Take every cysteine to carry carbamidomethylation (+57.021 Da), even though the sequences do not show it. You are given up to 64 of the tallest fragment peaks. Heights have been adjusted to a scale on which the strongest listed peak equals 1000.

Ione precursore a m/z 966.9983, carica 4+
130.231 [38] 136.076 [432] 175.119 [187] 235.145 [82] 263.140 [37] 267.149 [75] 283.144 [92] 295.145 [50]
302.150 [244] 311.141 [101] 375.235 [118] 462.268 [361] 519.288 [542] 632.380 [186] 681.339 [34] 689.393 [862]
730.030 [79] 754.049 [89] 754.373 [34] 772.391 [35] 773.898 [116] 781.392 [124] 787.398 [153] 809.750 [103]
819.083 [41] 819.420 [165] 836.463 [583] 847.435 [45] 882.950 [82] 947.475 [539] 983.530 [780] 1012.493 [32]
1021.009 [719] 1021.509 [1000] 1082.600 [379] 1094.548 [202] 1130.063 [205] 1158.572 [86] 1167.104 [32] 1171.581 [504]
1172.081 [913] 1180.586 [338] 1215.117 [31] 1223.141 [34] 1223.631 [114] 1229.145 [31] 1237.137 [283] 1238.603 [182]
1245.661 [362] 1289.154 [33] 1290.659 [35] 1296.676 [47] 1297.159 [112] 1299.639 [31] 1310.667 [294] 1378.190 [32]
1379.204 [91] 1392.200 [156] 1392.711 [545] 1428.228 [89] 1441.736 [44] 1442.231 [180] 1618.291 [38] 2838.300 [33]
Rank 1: [Carbamyl]-WELRSASFWRAIFAEFFATLFYVFFGLGSSLR (25%)
Observed mass: 3863.964 Da
Labelled peaks:
175.119: y1
375.235: y3
462.268: y4
519.288: y5
632.380: y6
689.393: y7
836.463: y8
983.530: y9
1082.600: y10
1245.661: y11
773.898: b12++
847.435: b13++
882.950: b14++
947.475: b15++
1021.009: b16++
1094.548: b17++
730.030: b17+++
1130.063: b18++
1180.586: b19++
787.398: b19+++
1237.137: b20++
1310.667: b21++
1392.200: b22++
1441.736: b23++
1012.493: b16-NH3++
1171.581: b19-H2O++
1172.081: b19-NH3++
235.145: internal YV-CO
263.140: internal YV
267.149: internal FF-CO
283.144: internal FY-CO
295.145: internal FF
311.141: internal FY
136.076: imm(Y)
1021.509: b16++ isotope

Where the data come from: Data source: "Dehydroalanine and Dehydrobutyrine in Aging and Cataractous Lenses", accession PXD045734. The biological source of the sample is Homo sapiens. Recorded for this sample: material: lens fiber cells; extract: urea-insoluble fraction; lens region: outer nucleus. Peptides were generated by digestion with trypsin. Instrument: Q Exactive, HCD.